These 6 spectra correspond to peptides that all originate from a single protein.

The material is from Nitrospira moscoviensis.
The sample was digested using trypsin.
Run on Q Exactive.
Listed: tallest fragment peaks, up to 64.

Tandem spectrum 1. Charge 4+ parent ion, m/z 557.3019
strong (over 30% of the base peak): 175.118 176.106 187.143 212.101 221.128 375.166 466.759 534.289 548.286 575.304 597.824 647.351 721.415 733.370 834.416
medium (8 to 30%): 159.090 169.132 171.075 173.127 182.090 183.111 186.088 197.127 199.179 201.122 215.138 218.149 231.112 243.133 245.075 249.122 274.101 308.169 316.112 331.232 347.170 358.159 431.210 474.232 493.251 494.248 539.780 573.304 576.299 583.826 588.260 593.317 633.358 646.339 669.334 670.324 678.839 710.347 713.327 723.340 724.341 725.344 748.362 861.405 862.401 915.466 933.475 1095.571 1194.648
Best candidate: KWGIHVPNYVVVTSADELAK (confidence 99%)
Peak annotations:
- 159.090: W immonium
- 169.132: int VP-CO
- 197.127: int VP
- 201.122: y2-NH3
- 212.101: int PN
- 215.138: int EL-CO
- 218.149: y2
- 243.133: int EL
- 245.075: int DE
- 274.101: int SAD
- 308.169: int GIH
- 316.112: int ADE
- 331.232: y3
- 358.159: int DEL
- 375.166: int PNY
- 466.759: b8 2+
- 474.232: int VPNY
- 494.248: int WGIH
- 539.780: b9-NH3 2+
- 548.286: b9 2+
- 573.304: int PNYVV
- 575.304: y5
- 597.824: b10 2+
- 646.339: y6
- 647.351: b11 2+
- 721.415: b6
- 733.370: y7
- 834.416: y8
- 915.466: b8-NH3
- 933.475: y9
- 1095.571: b9
- 1194.648: b10

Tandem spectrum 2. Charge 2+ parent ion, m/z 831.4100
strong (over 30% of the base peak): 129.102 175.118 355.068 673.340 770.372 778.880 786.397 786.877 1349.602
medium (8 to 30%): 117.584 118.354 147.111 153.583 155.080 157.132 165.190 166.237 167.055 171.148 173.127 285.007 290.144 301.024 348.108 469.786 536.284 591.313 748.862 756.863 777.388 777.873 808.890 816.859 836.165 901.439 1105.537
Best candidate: ALKDEGFDIHVFDR (confidence 99%)
Peak annotations:
- 157.132: a2
- 175.118: y1
- 290.144: y2
- 536.284: y4
- 673.340: y5
- 901.439: y7
- 1105.537: y9
- 1349.602: y11

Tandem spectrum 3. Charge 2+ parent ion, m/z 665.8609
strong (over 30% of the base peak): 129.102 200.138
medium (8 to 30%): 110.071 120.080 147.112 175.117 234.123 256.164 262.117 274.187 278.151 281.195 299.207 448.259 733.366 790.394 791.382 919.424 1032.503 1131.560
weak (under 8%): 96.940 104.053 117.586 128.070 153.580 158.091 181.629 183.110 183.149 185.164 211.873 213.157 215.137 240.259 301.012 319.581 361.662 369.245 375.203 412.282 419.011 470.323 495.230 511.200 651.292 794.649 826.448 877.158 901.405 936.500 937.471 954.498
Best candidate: AKVLEGPGMGLMK (confidence 99%)
Peak annotations:
- 104.053: M immonium
- 129.102: y1-H2O
- 147.112: y1
- 183.110: b2-NH3
- 200.138: b2
- 278.151: y2
- 281.195: b3-H2O
- 299.207: b3
- 412.282: b4
- 448.259: y4
- 733.366: y7
- 790.394: y8
- 901.405: y9-H2O
- 919.424: y9
- 1032.503: y10
- 1131.560: y11

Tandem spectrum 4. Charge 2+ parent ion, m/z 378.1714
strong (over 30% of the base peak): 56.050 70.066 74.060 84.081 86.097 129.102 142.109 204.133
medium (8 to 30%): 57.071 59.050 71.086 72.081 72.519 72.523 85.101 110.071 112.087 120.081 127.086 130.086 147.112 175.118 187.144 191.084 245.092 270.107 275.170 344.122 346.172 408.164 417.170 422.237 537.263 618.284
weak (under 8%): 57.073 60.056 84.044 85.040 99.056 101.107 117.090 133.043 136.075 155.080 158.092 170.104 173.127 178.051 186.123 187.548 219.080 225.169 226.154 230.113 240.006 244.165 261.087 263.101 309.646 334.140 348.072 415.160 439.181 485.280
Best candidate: M(+15.99)ADFAGK (confidence 99%)
Peak annotations:
- 84.081: K-NH3 immonium
- 101.107: K immonium
- 120.081: F immonium
- 129.102: y1-H2O
- 130.086: y1-NH3
- 147.112: y1
- 155.080: b2-CH4SO
- 186.123: y2-H2O
- 191.084: a2
- 204.133: y2
- 219.080: b2
- 270.107: b3-CH4SO
- 275.170: y3
- 346.172: precursor-CH4SO 2+
- 422.237: y4
- 537.263: y5

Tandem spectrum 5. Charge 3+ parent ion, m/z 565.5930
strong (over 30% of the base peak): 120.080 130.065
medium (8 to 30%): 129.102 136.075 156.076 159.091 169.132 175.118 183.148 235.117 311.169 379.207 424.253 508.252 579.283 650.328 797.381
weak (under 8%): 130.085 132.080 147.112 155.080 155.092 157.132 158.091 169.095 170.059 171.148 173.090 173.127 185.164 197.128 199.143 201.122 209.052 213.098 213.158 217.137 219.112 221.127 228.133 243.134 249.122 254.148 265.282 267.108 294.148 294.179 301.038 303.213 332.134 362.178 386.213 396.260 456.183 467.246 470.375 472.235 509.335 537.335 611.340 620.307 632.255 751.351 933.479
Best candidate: HPDWNFTFAAEFGR (confidence 99%)
Peak annotations:
- 120.080: F immonium
- 158.091: y1-NH3
- 159.091: W immonium
- 175.118: y1
- 219.112: int FA
- 221.127: int FT-CO
- 235.117: b2
- 249.122: int FT
- 332.134: b3-H2O
- 362.178: y3-NH3
- 379.207: y3
- 508.252: y4
- 579.283: y5
- 632.255: b5-H2O
- 650.328: y6
- 797.381: y7

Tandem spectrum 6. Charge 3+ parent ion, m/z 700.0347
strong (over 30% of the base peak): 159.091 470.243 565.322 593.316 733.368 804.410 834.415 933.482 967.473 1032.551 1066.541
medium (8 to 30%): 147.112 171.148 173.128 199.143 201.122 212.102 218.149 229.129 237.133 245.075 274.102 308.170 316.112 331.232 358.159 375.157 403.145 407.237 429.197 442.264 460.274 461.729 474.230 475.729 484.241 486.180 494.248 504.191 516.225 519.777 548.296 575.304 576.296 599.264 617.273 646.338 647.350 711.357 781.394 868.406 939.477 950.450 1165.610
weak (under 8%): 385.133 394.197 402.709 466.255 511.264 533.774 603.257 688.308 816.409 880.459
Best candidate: WGIHVPNYVVVTSADELAK (confidence 99%)
Peak annotations:
- 147.112: y1
- 159.091: W immonium
- 171.148: int VV-CO
- 199.143: int VV
- 201.122: y2-NH3
- 212.102: int PN
- 218.149: y2
- 237.133: int HV
- 245.075: int DE
- 274.102: int SAD
- 308.170: int GIH
- 316.112: int ADE
- 331.232: y3
- 358.159: int DEL
- 394.197: b7-NH3 2+
- 402.709: b7 2+
- 403.145: int SADE
- 407.237: int GIHV
- 429.197: int ADEL
- 442.264: y4-H2O
- 460.274: y4
- 466.255: a4
- 474.230: int VPNY
- 475.729: b8-NH3 2+
- 484.241: b8 2+
- 494.248: b4
- 533.774: b9 2+
- 565.322: a5
- 575.304: y5
- 593.316: b5
- 646.338: y6
- 733.368: y7
- 804.410: b7
- 816.409: y8-H2O
- 834.415: y8
- 933.482: y9
- 939.477: a8
- 950.450: b8-NH3
- 967.473: b8
- 1032.551: y10
- 1066.541: b9
- 1165.610: b10

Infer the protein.
ATP-citrate lyase, beta subunit (aclB, A0A0K2G827).

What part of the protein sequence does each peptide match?
AKVLEGPGMGLMK (2-14), KWGIHVPNYVVVTSADELAK (15-34), WGIHVPNYVVVTSADELAK (16-34), MADFAGK (168-174), HPDWNFTFAAEFGR (218-231), ALKDEGFDIHVFDR (371-384).

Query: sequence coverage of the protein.
The protein has 398 residues and they cover 68 of them (17%).